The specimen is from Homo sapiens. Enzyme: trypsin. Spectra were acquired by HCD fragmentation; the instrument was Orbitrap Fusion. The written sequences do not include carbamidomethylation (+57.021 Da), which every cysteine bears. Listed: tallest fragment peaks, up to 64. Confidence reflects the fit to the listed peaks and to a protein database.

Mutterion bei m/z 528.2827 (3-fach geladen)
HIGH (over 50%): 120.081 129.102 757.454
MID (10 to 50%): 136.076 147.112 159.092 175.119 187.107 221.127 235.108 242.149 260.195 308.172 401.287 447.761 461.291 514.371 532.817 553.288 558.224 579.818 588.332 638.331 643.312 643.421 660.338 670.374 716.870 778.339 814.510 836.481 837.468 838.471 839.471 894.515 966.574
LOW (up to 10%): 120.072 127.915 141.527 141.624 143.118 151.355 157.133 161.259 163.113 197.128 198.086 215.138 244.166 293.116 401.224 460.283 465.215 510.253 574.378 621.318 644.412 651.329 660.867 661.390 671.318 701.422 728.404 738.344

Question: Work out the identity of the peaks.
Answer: y1 at 175.12 | y3 at 401.29 | y4 at 514.37 | y6 at 757.45 | y7 at 894.52 | y7++ at 447.76 | y9++ at 532.82 | y11++ at 670.37 | y10-NH3++ at 588.33 | b6-H2O at 671.32 | internal-GLH at 308.17 | F immonium at 120.08

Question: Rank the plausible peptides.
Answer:
1) QDFQGLHNELLLR - secure